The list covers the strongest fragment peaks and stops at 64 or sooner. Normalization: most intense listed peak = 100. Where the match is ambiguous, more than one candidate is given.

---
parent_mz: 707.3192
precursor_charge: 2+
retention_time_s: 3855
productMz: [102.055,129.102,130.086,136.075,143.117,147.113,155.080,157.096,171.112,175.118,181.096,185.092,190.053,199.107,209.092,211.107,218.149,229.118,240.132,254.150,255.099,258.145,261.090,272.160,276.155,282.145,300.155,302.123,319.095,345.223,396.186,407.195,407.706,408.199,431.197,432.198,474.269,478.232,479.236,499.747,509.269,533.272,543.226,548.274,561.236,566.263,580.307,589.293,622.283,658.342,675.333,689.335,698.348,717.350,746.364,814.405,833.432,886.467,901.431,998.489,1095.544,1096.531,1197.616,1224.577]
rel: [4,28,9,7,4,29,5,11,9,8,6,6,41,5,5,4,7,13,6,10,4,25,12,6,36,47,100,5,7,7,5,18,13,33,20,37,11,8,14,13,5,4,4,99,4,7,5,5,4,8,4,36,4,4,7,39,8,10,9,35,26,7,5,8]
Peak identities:
y1 +R: 175.118
y3 +GL: 345.223
y4 +E: 474.269
y5 +D: 589.293
y6 +Q: 717.350
y7 +P: 814.405
y7 2+: 407.706
y8 +S: 901.431
y9 +P: 998.489
y9 2+: 499.747
y10 +P: 1095.544
y10 2+: 548.274
y11 +E: 1224.577
b1 +(+42.01)-M(+15.99): 190.053
b2 +E: 319.095
b2-CH4SO: 255.099
internal-PPS: 282.145
internal-EGL: 300.155
internal-PPSPQD: 622.283
imm E: 102.055
Top hit: (+42.01)-M(+15.99)EPPSPQDEGLR (confidence 99%)
Calculated monoisotopic mass: 1412.6242 Da | Mass error: -0.2 ppm | Matched intensity: 49% | Bonds covered: 10 of 11 | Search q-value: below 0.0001 | From protein: Voltage-dependent L-type calcium channel subunit alpha-1S (Cacna1s, Q02789) | Residues: 1-12 | Species: Mus musculus | Observed mass: 1412.624 Da | Residues the ladder does not order: G10-L11

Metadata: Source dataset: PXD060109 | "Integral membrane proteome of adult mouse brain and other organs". Source organism: Mus musculus. Conditions of this sample: genotype: wild type; material: skeletal muscle; extract: integral membrane fraction (carbonate-extracted); time: adult. Proteolytic enzyme: trypsin.